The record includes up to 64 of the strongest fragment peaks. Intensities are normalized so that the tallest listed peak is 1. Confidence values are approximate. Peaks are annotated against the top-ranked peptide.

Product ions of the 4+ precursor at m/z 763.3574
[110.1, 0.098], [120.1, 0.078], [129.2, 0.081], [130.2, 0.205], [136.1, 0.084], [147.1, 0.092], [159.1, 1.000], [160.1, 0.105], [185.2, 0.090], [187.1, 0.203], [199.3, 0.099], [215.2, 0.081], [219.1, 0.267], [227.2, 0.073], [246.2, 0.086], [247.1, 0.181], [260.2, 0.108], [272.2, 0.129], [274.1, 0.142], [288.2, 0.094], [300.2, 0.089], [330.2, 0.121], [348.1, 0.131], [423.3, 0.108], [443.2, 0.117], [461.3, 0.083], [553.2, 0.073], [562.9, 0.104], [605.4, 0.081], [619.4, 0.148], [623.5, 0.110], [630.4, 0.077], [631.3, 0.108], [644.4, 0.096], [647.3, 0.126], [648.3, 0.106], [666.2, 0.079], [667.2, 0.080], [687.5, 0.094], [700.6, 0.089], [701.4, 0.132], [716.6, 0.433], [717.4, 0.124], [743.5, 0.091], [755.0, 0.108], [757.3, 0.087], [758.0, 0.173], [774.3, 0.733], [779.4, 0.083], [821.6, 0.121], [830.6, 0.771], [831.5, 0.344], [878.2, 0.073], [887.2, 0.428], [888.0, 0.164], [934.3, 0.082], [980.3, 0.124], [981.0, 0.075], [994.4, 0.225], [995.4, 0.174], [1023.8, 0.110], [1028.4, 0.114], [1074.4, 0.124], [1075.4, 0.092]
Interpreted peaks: 159.1 (imm. W); 830.6 (y14++); 774.3 (y13++); 716.6 (y12++); 887.2 (y15++); 219.1 (a2); 994.4 (y8); 247.1 (b2); 995.4 (y8 13C); 348.1 (b3); 647.3 (b5); 980.3 (y16++); 1074.4 (b10-H2O); 330.2 (b3-H2O); 443.2 (b4-H2O); 1023.8 (y17++); 623.5 (y10++); 260.2 (y2); 423.3 (y3); 631.3 (y5); 110.1 (imm. H); 147.1 (y1); 1075.4 (b10-H2O 13C); 136.1 (imm. Y); 461.3 (b4); 934.3 (b8); 129.2 (y1-H2O); 120.1 (a1); 878.2 (y15-H2O++)
Possible peptides:
#1 M[Oxidation]VTLWGDDASWLLDGENHPHEAHYLK (very strong)
PTMs: oxidation on M1 | Calculated monoisotopic mass: 3049.4029 Da | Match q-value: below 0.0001 | Neutral mass: 3049.400 Da | Residues the ladder does not order: M1-V2, G6-D8, G15-E16, N17-H18, P19-E21, A22-H23

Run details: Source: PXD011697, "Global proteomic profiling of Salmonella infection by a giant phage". The material is from Salmonella phage SPN3US. Enzymatic digestion was performed using trypsin. Note that the instrument was Orbitrap Fusion Lumos. Fragments were measured at unit resolution, so match them within 0.5 m/z.